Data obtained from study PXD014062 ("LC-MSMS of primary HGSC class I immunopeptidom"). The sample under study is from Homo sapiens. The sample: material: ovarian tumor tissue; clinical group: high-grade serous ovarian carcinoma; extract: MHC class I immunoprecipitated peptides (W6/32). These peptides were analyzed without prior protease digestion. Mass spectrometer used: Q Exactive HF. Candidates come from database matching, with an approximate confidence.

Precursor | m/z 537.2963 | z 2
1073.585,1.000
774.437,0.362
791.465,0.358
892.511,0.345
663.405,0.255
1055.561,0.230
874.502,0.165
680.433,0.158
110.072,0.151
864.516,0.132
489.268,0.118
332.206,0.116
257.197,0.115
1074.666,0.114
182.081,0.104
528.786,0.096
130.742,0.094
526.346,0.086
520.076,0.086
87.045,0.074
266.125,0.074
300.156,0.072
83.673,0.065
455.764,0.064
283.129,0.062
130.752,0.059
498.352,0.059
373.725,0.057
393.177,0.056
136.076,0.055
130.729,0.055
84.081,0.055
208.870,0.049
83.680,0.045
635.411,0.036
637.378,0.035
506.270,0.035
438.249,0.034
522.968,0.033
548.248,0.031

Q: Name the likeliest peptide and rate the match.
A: RQKIHQTY [0.98]

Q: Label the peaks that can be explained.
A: 1073.585: p+ | 774.437: b6-NH3+ | 791.465: b6+ | 892.511: b7+ | 663.405: b5+ | 874.502: b7-H2O+ | 110.072: Imm-H | 864.516: a7+ | 332.206: b5++ | 182.081: y1+ | 528.786: p-NH3++ | 526.346: b4+ | 266.125: int(HQ) | 283.129: y2+ | 498.352: a4+ | 393.177: y3-H2O+ | 136.076: Imm-Y | 84.081: Imm-K-NH3 | 635.411: a5+ | 438.249: b7-NH3++ | 548.248: y4+